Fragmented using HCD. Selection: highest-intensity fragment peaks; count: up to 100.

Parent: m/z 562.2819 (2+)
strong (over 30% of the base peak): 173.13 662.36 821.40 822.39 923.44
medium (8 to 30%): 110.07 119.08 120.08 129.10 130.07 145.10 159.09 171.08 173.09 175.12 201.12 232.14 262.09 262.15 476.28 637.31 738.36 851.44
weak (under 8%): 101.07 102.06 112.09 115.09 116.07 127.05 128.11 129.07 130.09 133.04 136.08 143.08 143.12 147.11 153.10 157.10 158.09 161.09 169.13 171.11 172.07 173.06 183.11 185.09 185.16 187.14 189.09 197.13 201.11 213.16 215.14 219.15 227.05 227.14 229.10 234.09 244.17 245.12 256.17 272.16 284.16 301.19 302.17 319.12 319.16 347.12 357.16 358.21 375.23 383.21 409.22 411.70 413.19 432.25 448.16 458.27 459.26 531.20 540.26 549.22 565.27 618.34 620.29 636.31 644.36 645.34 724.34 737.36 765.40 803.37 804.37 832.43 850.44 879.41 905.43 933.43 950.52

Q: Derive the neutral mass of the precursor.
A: 1122.549 Da, calculated as (m/z − 1.00728) × 2.

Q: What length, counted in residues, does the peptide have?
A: Residues: 9.

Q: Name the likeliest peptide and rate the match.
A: SITC[Carbamidomethyl]WTLSR
Match confidence: good

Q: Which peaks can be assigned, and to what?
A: 112.09: immonium R-NH3; 133.04: immonium C(cam); 158.09: y(1)-NH3; 159.09: immonium W; 173.13: a(2); 175.12: y(1); 183.11: b(2)-H2O; 187.14: int. IT-CO; 197.13: int. IT-H2O; 201.12: b(2); 215.14: int. IT; 234.09: int. TC[Carbamidomethyl]-CO; 245.12: y(2)-NH3; 262.09: int. TC[Carbamidomethyl]; 262.15: y(2); 284.16: b(3)-H2O; 302.17: b(3); 319.12: int. C[Carbamidomethyl]W-CO; 347.12: int. C[Carbamidomethyl]W; 358.21: y(3)-NH3; 375.23: y(3); 411.70: y(6)(2+); 448.16: int. TC[Carbamidomethyl]W; 458.27: y(4)-H2O; 459.26: y(4)-NH3; 476.28: y(4); 644.36: y(5)-H2O; 645.34: y(5)-NH3; 662.36: y(5); 822.39: y(6); 905.43: y(7)-H2O; 923.44: y(7)

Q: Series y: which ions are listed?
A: y1, y2, y3, y4, y5, y6 and y7.